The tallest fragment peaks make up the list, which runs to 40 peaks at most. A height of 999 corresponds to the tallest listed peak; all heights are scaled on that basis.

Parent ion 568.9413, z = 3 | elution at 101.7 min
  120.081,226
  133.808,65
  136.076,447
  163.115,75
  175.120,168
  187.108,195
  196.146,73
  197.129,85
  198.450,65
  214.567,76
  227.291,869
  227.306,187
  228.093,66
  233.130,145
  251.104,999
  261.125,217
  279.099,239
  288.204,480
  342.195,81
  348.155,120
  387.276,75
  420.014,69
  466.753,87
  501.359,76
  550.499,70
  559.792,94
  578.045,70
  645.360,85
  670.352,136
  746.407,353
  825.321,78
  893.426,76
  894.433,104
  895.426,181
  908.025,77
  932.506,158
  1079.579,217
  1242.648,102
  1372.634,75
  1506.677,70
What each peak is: [(175.120, "y1+"), (288.204, "y2+"), (645.360, "y5+"), (746.407, "y6+"), (932.506, "y7+"), (1079.579, "y8+"), (1242.648, "y9+"), (670.352, "y10++"), (279.099, "b2+"), (251.104, "a2+"), (233.130, "int(PY-CO)"), (261.125, "int(PY)"), (348.155, "int(YSP)"), (120.081, "immonium F"), (136.076, "immonium Y")]
Suggested sequence: DYSPYFK(cm)TIEDLR, more likely than not
Precursor neutral mass: 1703.802 Da

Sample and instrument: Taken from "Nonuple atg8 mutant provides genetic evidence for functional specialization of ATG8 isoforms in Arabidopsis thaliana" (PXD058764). The sample was sourced from Arabidopsis thaliana. The sample: strain: Col-0; material: seedlings, 7-day-old; extract: streptavidin pull-down of biotinylated proteins, on-bead trypsin digest. Enzyme used for proteolysis: trypsin. The instrument in this experiment was Orbitrap Exploris 480; ions were fragmented by HCD.